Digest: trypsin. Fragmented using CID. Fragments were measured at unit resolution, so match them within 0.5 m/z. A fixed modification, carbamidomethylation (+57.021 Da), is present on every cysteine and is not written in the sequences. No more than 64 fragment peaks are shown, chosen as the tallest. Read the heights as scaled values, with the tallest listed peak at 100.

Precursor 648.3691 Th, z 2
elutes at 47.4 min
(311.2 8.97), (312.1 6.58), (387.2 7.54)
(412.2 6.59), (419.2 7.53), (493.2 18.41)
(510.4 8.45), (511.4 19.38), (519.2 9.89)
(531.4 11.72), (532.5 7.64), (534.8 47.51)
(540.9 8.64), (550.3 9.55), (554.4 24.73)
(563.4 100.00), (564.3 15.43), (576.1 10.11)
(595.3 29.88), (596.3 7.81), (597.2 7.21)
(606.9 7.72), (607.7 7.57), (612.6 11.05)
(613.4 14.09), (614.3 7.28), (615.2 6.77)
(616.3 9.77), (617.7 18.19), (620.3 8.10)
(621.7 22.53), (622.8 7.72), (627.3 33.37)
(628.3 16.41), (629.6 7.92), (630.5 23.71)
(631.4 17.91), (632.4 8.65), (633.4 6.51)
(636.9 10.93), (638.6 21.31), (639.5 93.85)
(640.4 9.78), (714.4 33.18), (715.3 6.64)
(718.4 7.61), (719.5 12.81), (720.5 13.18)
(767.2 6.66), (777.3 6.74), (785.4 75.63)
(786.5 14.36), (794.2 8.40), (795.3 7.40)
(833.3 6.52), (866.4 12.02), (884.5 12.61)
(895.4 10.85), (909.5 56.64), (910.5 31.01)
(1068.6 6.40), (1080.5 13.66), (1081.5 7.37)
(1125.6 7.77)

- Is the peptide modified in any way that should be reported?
  The answer is no.

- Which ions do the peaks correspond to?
  y5 = 627.3, y6 +S = 714.4, y7 +A = 785.4, y8 +V = 884.5, y10 +PS = 1068.6, y10++ = 534.8, y11 +G = 1125.6, y11++ = 563.4, b5 = 412.2, b6 +V = 511.4, b10 = 895.4, b6-H2O = 493.2, precursor-H2O++ = 639.5, y5 isotope = 628.3, y6 isotope = 715.3, y7 isotope = 786.5

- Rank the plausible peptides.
  AVGPSVASPELIR, probability 0.99

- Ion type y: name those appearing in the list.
  y5, y6, y7, y8, y10 and y11.

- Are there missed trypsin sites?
  Zero missed sites.

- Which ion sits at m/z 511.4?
  m/z 511.4 represents b6, namely the first 6 residues (AVGPSV), charge 1+.